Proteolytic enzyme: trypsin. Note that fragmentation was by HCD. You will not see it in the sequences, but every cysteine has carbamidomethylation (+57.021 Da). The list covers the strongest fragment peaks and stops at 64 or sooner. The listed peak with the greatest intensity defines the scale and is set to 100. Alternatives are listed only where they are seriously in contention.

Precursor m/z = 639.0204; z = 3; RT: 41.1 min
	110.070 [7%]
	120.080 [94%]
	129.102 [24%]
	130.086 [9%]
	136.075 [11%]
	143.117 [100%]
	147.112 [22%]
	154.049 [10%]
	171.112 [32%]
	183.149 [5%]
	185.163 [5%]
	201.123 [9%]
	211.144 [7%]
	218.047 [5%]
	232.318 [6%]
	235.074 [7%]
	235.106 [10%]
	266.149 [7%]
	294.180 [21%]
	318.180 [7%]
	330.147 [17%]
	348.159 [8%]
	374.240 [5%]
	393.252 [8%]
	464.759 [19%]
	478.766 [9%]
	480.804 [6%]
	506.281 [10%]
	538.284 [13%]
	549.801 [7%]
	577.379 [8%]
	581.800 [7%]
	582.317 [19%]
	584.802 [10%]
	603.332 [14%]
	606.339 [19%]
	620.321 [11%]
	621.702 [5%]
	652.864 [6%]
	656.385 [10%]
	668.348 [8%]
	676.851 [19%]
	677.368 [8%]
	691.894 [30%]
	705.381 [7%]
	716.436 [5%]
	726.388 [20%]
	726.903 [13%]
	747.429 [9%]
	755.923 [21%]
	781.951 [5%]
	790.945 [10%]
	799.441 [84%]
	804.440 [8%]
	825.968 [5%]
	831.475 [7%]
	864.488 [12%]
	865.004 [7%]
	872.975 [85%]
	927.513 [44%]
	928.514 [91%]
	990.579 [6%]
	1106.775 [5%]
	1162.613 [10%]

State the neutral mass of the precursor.
Neutral mass: 1914.039 Da; formula: (m/z − 1.00728) × 3.

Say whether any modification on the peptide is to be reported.
Nope.

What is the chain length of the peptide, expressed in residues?
17 residues.

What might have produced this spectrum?
GIFSQADVHRQVAIVFK (prob. 99%)

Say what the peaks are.
143.12 (a2), 120.08 (imm F), 872.98 (y15^2), 799.44 (y14^2), 171.11 (b2), 691.89 (y12^2), 129.10 (y1-H2O), 147.11 (y1), 294.18 (y2), 755.92 (y13^2), 582.32 (y15^3), 620.32 (b11^2), 656.39 (y11^2), 790.95 (y14-NH3^2), 235.11 (FS internal), 130.09 (y1-NH3), 747.43 (y13-NH3^2), 577.38 (y5), 393.25 (y3), 110.07 (imm H), 705.38 (b13^2), 318.18 (b3), 480.80 (y8^2)